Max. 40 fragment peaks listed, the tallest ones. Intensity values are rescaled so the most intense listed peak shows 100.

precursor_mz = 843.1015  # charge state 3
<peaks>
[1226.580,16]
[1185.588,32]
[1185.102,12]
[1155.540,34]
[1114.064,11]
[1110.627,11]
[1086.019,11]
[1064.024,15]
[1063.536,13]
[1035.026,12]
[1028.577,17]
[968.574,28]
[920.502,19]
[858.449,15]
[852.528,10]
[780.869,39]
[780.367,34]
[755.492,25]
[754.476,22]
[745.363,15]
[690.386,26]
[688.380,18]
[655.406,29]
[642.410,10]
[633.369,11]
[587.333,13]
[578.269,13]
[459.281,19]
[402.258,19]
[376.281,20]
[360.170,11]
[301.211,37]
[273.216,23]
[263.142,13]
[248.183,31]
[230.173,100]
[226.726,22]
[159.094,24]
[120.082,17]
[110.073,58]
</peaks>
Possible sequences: unknown
Neutral mass: 2526.283 Da

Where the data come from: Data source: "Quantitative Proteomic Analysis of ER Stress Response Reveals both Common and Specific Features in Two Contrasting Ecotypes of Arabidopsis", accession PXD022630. Species of origin: Arabidopsis thaliana. Sample conditions: material: whole seedlings. Digestion protease: trypsin. Instrument: Q Exactive, HCD.